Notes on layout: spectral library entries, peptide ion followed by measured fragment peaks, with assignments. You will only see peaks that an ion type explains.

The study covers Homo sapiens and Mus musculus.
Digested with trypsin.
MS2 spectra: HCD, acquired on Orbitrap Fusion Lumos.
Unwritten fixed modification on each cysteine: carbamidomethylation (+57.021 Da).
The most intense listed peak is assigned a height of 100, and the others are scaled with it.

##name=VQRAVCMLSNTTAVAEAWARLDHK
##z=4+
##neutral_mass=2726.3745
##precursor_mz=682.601
mz[147.113] = 12 (y1),
mz[266.162] = 12 (y2-18),
mz[284.172] = 50 (y2),
mz[357.690] = 25 (b6(2+)),
mz[423.210] = 19 (b7(2+)),
mz[479.753] = 15 (b8(2+)),
mz[554.342] = 26 (b5),
mz[598.813] = 20 (y10(2+)),
mz[630.814] = 16 (b11(2+)),
mz[648.347] = 28 (y11(2+)),
mz[678.349] = 12 (prec-17(4+)),
mz[714.373] = 62 (b6),
mz[734.390] = 70 (y13(2+)),
mz[784.914] = 34 (y14(2+)),
mz[817.418] = 14 (a7),
mz[832.930] = 12 (y15-18(2+)),
mz[833.427] = 24 (y15-17(2+)),
mz[841.935] = 42 (y15(2+)),
mz[845.413] = 90 (b7),
mz[876.446] = 31 (y16-18(2+)),
mz[876.943] = 64 (y16-17(2+)),
mz[885.451] = 100 (y16(2+)),
mz[933.483] = 14 (y17-17(2+)),
mz[941.994] = 22 (y17(2+)),
mz[958.497] = 40 (b8),
mz[996.539] = 13 (y8),
mz[1045.529] = 21 (b9),
mz[1159.572] = 12 (b10),
mz[1196.618] = 21 (y10)
//
Chance of being right: 99%

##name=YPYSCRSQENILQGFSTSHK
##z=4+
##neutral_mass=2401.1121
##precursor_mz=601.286
mz[233.129] = 13 (a2),
mz[261.124] = 9 (b2),
mz[284.172] = 8 (y2),
mz[371.204] = 7 (y3),
mz[382.191] = 7 (y7(2+)),
mz[437.215] = 7 (y8-18(2+)),
mz[437.708] = 11 (y8-17(2+)),
mz[472.252] = 10 (y4),
mz[559.284] = 40 (y5),
mz[586.246] = 11 (b9(2+)),
mz[634.756] = 9 (b10-17(2+)),
mz[643.268] = 100 (b10(2+)),
mz[691.299] = 7 (b11-17(2+)),
mz[699.809] = 61 (b11(2+)),
mz[706.352] = 16 (y6),
mz[745.362] = 6 (y7-18),
mz[756.352] = 12 (b12(2+)),
mz[763.373] = 75 (y7),
mz[873.422] = 8 (y8-18),
mz[874.407] = 42 (y8-17),
mz[891.432] = 33 (y8),
mz[1004.515] = 10 (y9),
mz[1025.410] = 7 (b8-17),
mz[1285.525] = 11 (b10)
//
Chance of being right: 99%

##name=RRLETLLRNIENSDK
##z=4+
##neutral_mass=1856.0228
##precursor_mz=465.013
mz[147.113] = 18 (y1),
mz[262.140] = 5 (y2),
mz[278.172] = 6 (b4(2+)),
mz[346.890] = 5 (b8(3+)),
mz[385.238] = 6 (b6(2+)),
mz[460.510] = 10 (prec-18(4+)),
mz[460.760] = 17 (prec-17(4+)),
mz[461.009] = 12 (prec-17(4+) iso1),
mz[463.216] = 5 (y4),
mz[503.627] = 18 (b12(3+)),
mz[503.961] = 20 (b12(3+) iso1),
mz[511.317] = 4 (b8-17(2+)),
mz[532.638] = 10 (b13(3+)),
mz[532.972] = 14 (b13(3+) iso1),
mz[544.788] = 4 (y9(2+)),
mz[568.339] = 9 (b9-17(2+)),
mz[570.980] = 83 (b14(3+)),
mz[571.314] = 100 (b14(3+) iso1),
mz[592.258] = 4 (y5),
mz[624.881] = 4 (b10-17(2+)),
mz[651.855] = 4 (y11(2+)),
mz[689.402] = 6 (b11-17(2+)),
mz[746.423] = 4 (b12-17(2+)),
mz[754.935] = 4 (b12(2+))
//
Chance of being right: 99%